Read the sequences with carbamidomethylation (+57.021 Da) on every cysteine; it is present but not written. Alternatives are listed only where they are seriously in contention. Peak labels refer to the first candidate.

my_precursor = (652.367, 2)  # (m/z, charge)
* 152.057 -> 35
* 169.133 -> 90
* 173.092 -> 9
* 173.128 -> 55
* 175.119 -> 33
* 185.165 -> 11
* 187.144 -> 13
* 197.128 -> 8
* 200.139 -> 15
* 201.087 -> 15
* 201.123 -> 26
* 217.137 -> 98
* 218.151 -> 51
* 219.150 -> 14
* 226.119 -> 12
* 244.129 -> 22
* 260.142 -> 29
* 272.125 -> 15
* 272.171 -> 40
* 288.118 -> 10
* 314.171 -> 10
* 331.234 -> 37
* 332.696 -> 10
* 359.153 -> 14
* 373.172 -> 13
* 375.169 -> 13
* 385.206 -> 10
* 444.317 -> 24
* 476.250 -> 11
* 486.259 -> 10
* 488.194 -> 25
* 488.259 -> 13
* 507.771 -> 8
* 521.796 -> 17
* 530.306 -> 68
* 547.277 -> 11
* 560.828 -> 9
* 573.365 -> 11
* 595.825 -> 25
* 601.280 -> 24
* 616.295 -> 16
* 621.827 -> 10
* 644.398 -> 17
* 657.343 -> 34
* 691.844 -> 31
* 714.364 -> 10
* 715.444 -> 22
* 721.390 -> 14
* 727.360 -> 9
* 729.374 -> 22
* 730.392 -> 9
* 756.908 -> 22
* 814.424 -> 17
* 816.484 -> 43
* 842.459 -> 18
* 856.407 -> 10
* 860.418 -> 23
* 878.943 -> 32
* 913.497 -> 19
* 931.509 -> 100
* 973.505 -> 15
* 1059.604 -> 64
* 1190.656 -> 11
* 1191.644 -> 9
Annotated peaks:
mz,ion
218.151,y_2+
331.234,y_3+
444.317,y_4+
573.365,y_5+
644.398,y_6+
715.444,y_7+
816.484,y_8+
931.509,y_9+
1059.604,y_10+
530.306,y_10++
1190.656,y_11+
595.825,y_11++
488.259,b_4+
860.418,b_8+
973.505,b_9+
200.139,y_2-H2O+
201.123,y_2-NH3+
913.497,y_9-H2O+
521.796,y_10-NH3++
217.137,a_2+
173.092,internal TA
201.087,internal AE
244.129,internal KD
260.142,internal MK
272.125,internal AAE
288.118,internal DTA
314.171,internal AEI
359.153,internal DTAA
373.172,internal TAAE
375.169,internal MKD
385.206,internal AAEI
Sequences that fit:
1. IMKDTAAEILAK (99%)
Modified residues: none
Chemical formula: C57H102N14O18S
Monoisotopic mass: 1302.7217 Da
Explained intensity: 56%
Bonds covered: 10 of 11
Taxon: Ruegeria pomeroyi

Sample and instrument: Species listed for the study: Alteromonas macleodii and Ruegeria pomeroyi DSS-3. Recorded for this sample: strain: DSS-3; material: cells; medium: glucose + acetate. The proteins underwent trypsin digestion. Acquisition was done on Orbitrap Fusion.